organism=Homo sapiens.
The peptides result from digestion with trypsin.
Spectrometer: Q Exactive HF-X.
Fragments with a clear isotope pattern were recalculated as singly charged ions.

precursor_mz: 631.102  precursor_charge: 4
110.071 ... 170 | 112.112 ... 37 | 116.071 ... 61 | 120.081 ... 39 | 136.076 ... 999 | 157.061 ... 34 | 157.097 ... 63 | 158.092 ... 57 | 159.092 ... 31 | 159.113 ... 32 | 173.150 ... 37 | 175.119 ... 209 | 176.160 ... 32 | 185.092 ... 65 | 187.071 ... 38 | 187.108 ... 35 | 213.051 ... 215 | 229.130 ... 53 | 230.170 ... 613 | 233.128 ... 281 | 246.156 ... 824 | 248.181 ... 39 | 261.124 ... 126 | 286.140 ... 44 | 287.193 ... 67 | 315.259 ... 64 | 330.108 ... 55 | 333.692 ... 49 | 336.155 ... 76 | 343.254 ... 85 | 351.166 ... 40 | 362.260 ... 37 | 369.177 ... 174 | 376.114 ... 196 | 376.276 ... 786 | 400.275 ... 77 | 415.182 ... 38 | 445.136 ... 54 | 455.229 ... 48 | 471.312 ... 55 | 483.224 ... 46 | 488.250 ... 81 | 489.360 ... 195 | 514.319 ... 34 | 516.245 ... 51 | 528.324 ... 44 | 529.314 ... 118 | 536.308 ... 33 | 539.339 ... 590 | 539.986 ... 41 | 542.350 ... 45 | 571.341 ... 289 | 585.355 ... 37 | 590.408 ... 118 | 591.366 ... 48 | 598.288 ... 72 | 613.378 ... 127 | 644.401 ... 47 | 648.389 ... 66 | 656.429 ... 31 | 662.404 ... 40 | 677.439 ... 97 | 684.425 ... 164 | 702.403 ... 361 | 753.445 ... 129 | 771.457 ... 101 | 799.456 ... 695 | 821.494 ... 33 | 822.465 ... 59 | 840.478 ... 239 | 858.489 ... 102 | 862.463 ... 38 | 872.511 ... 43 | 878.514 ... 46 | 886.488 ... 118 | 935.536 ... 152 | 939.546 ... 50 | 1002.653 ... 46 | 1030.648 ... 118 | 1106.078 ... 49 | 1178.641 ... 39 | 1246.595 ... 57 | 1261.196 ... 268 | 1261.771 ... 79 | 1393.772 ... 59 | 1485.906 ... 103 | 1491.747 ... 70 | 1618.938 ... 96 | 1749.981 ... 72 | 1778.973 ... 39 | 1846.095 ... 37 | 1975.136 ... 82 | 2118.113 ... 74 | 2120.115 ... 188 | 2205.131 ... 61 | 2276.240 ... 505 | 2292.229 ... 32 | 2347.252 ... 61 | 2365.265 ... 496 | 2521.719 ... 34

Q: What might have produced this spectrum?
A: (+229.16)-IQAMK(+229.16)PMTK(+229.16)EEWDAR (0.99)

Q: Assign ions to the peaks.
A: 246.156 (y2+); 230.170 (cleaved tag); 2276.240 (b13+); 1261.196 (prec++); 175.119 (y1+); 1030.648 (b5+); 343.254 (b1+); 1975.136 (b11+); 1491.747 (y10+); 315.259 (a1+); 158.092 (y1-NH3+); 471.312 (b2+); 229.130 (y2-NH3+); 1002.653 (a5+); 542.350 (b3+); 1846.095 (b10+); 159.092 (immonium W)

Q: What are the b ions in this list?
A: b1, b2, b3, b5, b10, b11 and b13.

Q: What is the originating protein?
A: ADP-ribosylation factor-like protein 6-interacting protein 4 (ARL6IP4, Q66PJ3), residues 166 to 180.

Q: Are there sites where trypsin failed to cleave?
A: 1, namely after K9.

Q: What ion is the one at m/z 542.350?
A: Ion b3+ is the peak at m/z 542.350: the first 3 residues (IQA), charge 1+.